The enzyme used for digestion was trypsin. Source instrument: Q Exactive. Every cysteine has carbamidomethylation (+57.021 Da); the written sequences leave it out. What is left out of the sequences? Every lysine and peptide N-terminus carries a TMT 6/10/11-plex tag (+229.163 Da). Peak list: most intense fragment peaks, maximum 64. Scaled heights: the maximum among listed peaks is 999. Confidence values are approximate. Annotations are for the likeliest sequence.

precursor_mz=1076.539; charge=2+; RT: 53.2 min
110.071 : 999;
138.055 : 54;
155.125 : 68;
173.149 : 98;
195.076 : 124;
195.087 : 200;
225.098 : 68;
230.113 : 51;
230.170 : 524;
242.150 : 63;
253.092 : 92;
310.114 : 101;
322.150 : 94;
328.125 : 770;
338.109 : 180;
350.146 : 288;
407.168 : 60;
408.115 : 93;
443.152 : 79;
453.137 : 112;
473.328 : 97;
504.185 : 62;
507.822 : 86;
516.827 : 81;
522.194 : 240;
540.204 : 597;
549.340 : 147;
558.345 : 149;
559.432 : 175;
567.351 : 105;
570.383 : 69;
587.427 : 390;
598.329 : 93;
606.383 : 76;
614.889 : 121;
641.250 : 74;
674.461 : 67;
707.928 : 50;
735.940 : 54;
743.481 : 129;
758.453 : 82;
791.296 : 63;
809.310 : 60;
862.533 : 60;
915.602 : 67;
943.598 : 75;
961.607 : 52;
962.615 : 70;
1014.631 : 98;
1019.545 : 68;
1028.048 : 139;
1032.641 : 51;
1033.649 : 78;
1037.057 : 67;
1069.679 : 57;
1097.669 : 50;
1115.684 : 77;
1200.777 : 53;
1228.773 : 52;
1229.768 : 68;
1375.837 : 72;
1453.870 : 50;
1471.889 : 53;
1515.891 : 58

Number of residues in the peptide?
The peptide has 16 residues.

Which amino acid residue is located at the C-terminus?
Aspartate, written D.

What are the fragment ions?
110.071 is Imm-H, 195.087 is int. HG, 225.098 is int. DH-CO, 230.170 is intact tag, 242.150 is int. LQ, 253.092 is int. DH, 310.114 is y3-H2O, 328.125 is y3, 350.146 is int. PDH, 407.168 is int. PDHG, 443.152 is y4, 522.194 is y5-H2O, 540.204 is y5, 559.432 is a1, 587.427 is b1, 614.889 is b8-H3PO4++, 641.250 is y6, 674.461 is b2, 743.481 is b3-H2O, 809.310 is y8-NH3, 862.533 is b4, 943.598 is b5-H2O, 961.607 is b5, 1014.631 is b6-H2O, 1032.641 is b6, 1115.684 is b7-H3PO4, 1228.773 is b8-H3PO4, 1229.768 is b8-H3PO4 isotope

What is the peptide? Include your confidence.
KSSTVAT[Phospho]LQGTPDHGD
Conf.: confident

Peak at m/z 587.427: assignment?
m/z 587.427 represents b1, namely the first residue (K), charge 1+.

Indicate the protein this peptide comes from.
Mitotic interactor and substrate of PLK1 (MISP, Q8IVT2), residues 154 to 169.

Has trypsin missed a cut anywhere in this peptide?
1 (after K1).